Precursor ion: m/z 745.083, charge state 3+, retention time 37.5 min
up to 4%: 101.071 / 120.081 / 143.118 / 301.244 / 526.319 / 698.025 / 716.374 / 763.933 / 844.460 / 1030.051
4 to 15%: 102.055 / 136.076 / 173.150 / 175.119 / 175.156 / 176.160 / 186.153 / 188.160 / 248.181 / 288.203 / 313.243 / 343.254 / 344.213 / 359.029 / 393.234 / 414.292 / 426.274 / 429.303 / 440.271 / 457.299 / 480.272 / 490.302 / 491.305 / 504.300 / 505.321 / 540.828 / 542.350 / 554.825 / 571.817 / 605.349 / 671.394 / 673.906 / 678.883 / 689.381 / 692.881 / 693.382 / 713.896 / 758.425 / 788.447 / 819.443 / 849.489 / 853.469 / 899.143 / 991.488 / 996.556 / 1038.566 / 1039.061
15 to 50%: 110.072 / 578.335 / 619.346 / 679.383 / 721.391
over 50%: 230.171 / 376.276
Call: [TMT6plex]-YK[TMT6plex]EQTEFGITSDK[TMT6plex] (99%)
Calculated monoisotopic mass: 2232.2246 Da
Protein match: Inhibitor of nuclear factor kappa-B kinase subunit beta (Ikbkb, O88351)
Order not fixed by the main ion series: K2-E3
Peak labels: 101.07 = Q immonium, 102.06 = E immonium, 120.08 = F immonium, 136.08 = Y immonium, 230.17 = tag ion, 376.28 = y1, 393.23 = b1, 440.27 = b3²⁺, 491.31 = y2, 504.30 = b4²⁺, 554.83 = b5²⁺, 578.34 = y3, 619.35 = b6²⁺, 679.38 = y4, 692.88 = b7²⁺, 693.38 = b7²⁺ isotope, 721.39 = b8²⁺, 849.49 = y6, 996.56 = y7

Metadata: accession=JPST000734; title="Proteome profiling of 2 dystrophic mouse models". Taxon: Mus musculus. Recorded for this sample: strain: C57BL/6 background; material: tibialis anterior muscle; health: mixed: healthy and Duchenne muscular dystrophy models; time: 16 weeks of age; multiplexed genotypes: wild type, mdx, mdx52 (3 mice each); fraction: IEF fraction 62. Proteolysis was carried out with trypsin. Fragmentation by HCD; spectra measured on Q Exactive.